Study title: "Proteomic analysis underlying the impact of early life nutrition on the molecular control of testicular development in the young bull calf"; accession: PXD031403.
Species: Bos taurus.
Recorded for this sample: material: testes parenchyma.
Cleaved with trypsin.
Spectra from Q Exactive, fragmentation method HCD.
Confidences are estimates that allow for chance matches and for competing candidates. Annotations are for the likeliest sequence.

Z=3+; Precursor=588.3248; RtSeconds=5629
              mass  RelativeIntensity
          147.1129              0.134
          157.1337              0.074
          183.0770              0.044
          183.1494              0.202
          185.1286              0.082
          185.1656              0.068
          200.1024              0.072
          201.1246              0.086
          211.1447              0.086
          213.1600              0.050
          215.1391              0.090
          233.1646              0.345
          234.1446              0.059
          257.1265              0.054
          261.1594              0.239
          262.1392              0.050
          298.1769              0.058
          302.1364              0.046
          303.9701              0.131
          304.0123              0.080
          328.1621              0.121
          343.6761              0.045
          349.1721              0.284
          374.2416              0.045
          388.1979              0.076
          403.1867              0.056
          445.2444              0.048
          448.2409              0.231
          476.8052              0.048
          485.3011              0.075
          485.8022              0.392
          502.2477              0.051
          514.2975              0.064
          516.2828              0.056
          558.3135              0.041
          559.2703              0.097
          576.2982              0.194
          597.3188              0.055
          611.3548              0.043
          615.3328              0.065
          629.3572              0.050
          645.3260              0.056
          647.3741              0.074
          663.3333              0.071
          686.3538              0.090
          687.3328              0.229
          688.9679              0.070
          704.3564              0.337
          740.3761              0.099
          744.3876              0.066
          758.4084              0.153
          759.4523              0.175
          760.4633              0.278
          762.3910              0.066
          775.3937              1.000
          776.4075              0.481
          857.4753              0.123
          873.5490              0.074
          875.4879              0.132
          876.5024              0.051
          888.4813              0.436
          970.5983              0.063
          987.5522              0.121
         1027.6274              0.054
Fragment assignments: {"147.1129": "y1 +K", "262.1392": "y2 +D", "349.1721": "y3 +S", "448.2409": "y4 +V", "576.2982": "y5 +Q", "704.3564": "y6 +Q", "775.3937": "y7 +A", "388.1979": "y7++", "888.4813": "y8 +I", "987.5522": "y9 +V", "261.1594": "b2 +IF", "374.2416": "b3 +L", "647.3741": "b6 +TTA", "776.4075": "b7 +E", "875.4879": "b8 +V", "559.2703": "y5-NH3", "686.3538": "y6-H2O", "687.3328": "y6-NH3", "343.6761": "y6-H2O++", "629.3572": "b6-H2O", "758.4084": "b7-H2O", "857.4753": "b8-H2O", "233.1646": "a2", "157.1337": "IA-CO internal", "185.1286": "IA internal", "185.1656": "VI-CO internal", "200.1024": "AQ internal", "213.1600": "VI internal", "215.1391": "LT internal", "257.1265": "QQ internal", "302.1364": "TAE internal", "328.1621": "AQQ internal"}
First choice: IFLTTAEVIAQQVSDK
Estimated probability: 99%
Other contenders: none close
PTMs: none; Calculated mass: 1761.9513 Da; Precursor mass error: +0.7 ppm; Matched intensity: 66%; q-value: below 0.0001; Source protein: Malic enzyme (ME1, B8Y898); Protein positions: 477-492; Order taken from the database: I1-F2, T4-A6